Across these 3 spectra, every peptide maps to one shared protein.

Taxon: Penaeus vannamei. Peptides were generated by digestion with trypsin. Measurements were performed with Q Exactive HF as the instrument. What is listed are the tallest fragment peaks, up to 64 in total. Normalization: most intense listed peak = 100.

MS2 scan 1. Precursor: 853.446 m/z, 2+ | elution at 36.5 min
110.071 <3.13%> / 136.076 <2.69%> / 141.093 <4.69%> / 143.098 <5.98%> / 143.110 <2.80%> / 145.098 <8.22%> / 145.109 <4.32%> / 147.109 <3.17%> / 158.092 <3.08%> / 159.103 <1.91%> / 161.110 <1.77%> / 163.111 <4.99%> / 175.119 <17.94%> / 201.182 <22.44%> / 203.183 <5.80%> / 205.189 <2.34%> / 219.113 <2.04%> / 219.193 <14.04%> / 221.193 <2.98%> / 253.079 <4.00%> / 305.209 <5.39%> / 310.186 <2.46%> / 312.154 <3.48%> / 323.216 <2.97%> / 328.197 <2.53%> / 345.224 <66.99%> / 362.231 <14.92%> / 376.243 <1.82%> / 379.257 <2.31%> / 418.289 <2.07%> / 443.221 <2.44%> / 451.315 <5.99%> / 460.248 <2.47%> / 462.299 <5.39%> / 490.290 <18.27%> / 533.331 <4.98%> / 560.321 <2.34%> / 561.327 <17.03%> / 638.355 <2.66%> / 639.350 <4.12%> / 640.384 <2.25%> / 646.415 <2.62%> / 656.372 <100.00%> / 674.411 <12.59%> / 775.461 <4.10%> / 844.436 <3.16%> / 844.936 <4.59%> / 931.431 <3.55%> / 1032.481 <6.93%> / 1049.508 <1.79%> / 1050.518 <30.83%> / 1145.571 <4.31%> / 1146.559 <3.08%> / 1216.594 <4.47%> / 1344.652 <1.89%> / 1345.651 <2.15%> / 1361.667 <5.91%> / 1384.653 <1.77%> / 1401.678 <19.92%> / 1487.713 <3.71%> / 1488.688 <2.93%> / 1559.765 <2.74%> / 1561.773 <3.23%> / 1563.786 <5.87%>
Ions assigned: 175.119 -> y1, 345.224 -> y3, 460.248 -> y4, 656.372 -> y6, 931.431 -> y8, 1032.481 -> y9, 1145.571 -> y10, 1216.594 -> y11, 1344.652 -> y12, 362.231 -> b1, 490.290 -> b2, 561.327 -> b3, 674.411 -> b4, 775.461 -> b5, 1050.518 -> b7, 1361.667 -> b10, 158.092 -> y1-NH3, 328.197 -> y3-NH3, 443.221 -> y4-NH3, 638.355 -> y6-H2O, 639.350 -> y6-NH3, 1401.678 -> b11-NH3, 462.299 -> a2, 533.331 -> a3, 646.415 -> a4, 844.436 -> parent-H2O(2+), 844.936 -> parent-NH3(2+), 312.154 -> DPV internal, 1345.651 -> y12+i
Ranked matches:
1) [iTRAQ8plex]-GQALTC[Carbamidomethyl]DPVDGLR	99%

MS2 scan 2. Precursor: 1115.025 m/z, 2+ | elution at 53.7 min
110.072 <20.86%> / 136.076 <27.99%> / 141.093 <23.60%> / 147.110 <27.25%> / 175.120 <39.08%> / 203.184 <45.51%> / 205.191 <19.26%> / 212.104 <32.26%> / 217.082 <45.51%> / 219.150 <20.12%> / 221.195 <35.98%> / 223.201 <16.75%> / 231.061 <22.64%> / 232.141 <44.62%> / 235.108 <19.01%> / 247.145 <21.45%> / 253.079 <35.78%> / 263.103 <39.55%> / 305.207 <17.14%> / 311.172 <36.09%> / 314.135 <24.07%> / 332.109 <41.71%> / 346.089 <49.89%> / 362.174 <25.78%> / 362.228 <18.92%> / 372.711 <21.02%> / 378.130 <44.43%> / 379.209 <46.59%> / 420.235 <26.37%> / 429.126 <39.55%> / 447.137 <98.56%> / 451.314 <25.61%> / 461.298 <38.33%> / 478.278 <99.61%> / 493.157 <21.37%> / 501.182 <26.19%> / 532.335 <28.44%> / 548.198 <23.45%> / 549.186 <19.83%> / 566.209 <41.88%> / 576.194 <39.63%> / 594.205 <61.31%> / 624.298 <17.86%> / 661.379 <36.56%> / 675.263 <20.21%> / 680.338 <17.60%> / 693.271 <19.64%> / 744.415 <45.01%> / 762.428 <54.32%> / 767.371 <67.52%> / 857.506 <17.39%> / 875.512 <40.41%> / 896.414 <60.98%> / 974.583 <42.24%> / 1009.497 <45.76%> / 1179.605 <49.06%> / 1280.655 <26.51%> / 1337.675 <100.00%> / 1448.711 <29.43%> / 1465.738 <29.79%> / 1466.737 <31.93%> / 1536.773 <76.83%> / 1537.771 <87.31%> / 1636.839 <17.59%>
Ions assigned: 175.120 -> y1, 232.141 -> y2, 379.209 -> y3, 478.278 -> y4, 680.338 -> y6, 767.371 -> y7, 896.414 -> y8, 1009.497 -> y9, 1179.605 -> y11, 1280.655 -> y12, 1337.675 -> y13, 1465.738 -> y14, 1536.773 -> y15, 217.082 -> b2, 332.109 -> b3, 447.137 -> b4, 594.205 -> b5, 693.271 -> b6, 1448.711 -> y14-NH3, 429.126 -> b4-H2O, 576.194 -> b5-H2O, 675.263 -> b6-H2O, 566.209 -> a5, 219.150 -> FV-CO internal, 231.061 -> DD internal, 235.108 -> DF-CO internal, 247.145 -> FV internal, 263.103 -> DF internal, 346.089 -> DDD internal, 362.174 -> DFV internal, 378.130 -> DDF internal, 493.157 -> DDDF internal, 1466.737 -> y14+i, 1537.771 -> y15+i
Ranked matches:
1) TDDDFVAQGTGLIESSDVFGR	99%

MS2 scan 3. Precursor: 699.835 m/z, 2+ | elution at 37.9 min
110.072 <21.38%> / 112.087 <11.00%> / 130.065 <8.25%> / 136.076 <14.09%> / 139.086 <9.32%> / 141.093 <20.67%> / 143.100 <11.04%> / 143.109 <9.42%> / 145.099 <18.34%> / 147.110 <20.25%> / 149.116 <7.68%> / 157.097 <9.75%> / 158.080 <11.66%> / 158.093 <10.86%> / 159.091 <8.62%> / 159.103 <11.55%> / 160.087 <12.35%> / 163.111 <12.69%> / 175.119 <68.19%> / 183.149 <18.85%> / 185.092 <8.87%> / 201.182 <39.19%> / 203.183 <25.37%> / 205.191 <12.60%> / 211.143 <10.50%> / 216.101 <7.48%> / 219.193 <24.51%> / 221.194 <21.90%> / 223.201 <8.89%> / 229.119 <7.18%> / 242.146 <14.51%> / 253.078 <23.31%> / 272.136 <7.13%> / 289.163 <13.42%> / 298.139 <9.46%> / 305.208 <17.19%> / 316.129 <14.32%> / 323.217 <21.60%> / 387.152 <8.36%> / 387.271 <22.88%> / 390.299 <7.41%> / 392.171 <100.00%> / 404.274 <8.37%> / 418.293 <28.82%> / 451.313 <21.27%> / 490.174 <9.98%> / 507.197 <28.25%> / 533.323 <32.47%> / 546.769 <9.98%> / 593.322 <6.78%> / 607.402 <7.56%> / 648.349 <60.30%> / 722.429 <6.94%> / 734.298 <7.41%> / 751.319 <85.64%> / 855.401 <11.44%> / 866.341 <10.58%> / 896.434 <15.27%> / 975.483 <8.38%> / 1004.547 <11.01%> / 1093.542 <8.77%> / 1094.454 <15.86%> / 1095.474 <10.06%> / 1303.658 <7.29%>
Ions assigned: 175.119 -> y1, 392.171 -> y3, 507.197 -> y4, 751.319 -> y6, 866.341 -> y7, 418.293 -> b1, 533.323 -> b2, 648.349 -> b3, 158.093 -> y1-NH3, 490.174 -> y4-NH3, 734.298 -> y6-NH3, 390.299 -> a1, 112.087 -> immonium R-NH3
Ranked matches:
1) [iTRAQ8plex]-LDDPFN[Deamidated]GC[Carbamidomethyl]R	99%

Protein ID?
Putative hemocytin (C7M84_019118, A0A3R7P7D5).